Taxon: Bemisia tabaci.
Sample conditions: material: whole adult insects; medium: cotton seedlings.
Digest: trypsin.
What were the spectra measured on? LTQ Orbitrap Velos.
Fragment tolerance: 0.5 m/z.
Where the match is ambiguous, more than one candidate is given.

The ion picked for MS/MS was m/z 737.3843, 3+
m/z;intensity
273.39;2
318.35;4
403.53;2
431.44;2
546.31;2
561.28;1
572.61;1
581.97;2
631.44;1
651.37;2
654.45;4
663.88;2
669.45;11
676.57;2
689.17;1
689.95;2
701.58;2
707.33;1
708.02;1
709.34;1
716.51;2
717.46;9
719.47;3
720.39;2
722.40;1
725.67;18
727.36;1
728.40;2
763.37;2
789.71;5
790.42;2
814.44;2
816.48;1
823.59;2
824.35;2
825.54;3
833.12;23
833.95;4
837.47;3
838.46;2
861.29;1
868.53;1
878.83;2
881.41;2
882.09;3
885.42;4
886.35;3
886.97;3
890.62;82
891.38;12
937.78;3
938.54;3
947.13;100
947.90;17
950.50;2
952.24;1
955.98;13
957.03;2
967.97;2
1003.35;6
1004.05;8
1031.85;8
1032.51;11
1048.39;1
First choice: FGILDSQLTALVEFDREEK
Estimated probability: 0.99
Calculated monoisotopic mass: 2209.1267 Da | Error: +2.0 ppm | Share of listed intensity explained: 58% | Source protein: DE-cadherin (BEMITA_LOCUS5081, A0A9P0C9A8) | Observed mass: 2209.131 Da | Residues the ladder does not order: F1-I3, L8-D15, R16-K19
Fragment matches: 318.35: b3, 546.31: b5, 725.67: y12++, 789.71: y13++, 825.54: b15++, 833.12: y14++, 890.62: y15++, 947.13: y16++, 1032.51: b18++ or y18++